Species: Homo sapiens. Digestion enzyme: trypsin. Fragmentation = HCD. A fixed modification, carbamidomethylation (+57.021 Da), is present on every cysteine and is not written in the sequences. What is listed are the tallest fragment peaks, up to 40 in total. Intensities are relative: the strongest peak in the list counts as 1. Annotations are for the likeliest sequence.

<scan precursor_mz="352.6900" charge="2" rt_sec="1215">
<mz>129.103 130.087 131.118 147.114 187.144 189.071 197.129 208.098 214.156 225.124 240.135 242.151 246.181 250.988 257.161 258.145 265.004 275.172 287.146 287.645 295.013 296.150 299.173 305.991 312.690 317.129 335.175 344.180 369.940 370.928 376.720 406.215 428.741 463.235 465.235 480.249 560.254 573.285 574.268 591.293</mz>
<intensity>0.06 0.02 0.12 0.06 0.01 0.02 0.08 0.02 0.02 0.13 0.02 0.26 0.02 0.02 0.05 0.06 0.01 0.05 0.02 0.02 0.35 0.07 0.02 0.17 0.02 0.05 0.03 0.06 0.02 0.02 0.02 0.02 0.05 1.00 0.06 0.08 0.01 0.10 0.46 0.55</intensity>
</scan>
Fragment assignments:
y1-H2O: 129.10
y1-NH3: 130.09
y1: 147.11
internal-GM: 189.07
a2: 214.16
b2-NH3: 225.12
b2: 242.15
y2-H2O: 257.16
y2-NH3: 258.15
y2: 275.17
y5++: 296.15
b3: 299.17
internal-QGM: 317.13
parent-NH3++: 344.18
y3: 406.22
y4: 463.24
y5-NH3: 574.27
y5: 591.29
Peptide call: IQGMQK 90%
Formula: C29H53N9O9S; Theoretical neutral mass: 703.3687 Da; Intensity explained: 70%; Cleavages seen: 5 of 5; Organism: Homo sapiens; Measured neutral mass: 703.365 Da; Residues whose order the peaks leave open: none